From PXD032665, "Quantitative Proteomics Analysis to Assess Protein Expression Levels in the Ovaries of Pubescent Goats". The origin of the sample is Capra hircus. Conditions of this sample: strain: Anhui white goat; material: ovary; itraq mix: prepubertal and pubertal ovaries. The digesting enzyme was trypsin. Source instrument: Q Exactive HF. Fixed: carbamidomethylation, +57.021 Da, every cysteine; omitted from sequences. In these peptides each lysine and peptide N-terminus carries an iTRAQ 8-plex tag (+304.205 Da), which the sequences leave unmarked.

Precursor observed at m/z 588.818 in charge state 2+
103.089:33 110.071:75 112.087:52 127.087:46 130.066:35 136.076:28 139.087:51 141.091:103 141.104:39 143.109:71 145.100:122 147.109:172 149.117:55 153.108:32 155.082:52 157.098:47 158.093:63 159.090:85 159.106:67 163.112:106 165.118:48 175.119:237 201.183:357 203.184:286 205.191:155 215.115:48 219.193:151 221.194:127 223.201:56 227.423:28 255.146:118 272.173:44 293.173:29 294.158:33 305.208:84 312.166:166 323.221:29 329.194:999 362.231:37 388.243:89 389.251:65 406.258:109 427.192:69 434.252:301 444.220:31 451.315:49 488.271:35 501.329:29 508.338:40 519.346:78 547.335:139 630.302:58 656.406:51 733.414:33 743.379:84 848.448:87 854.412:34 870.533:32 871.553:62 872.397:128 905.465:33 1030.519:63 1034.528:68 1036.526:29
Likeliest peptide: ELWDGPR
Certainty: 99%
Mods: only the fixed ones
Molecular formula: C46[13C]7H81N14[15N]O15
Intensity explained: 47%
Bond coverage: 6 of 6
Neutral mass: 1175.621 Da
Order taken from the database: none
Fragment assignments: Imm-R-NH3 (112.087), internal-GP-CO (127.087), internal-GP (155.082), y1-NH3 (158.093), Imm-W (159.090), y1 (175.119), y2-NH3 (255.146), y2 (272.173), y3-NH3 (312.166), y3 (329.194), a1 (406.258), y4-NH3 (427.192), b1 (434.252), y4 (444.220), a2 (519.346), b2 (547.335), y5 (630.302), b3 (733.414), y6 (743.379), b4 (848.448), b5 (905.465)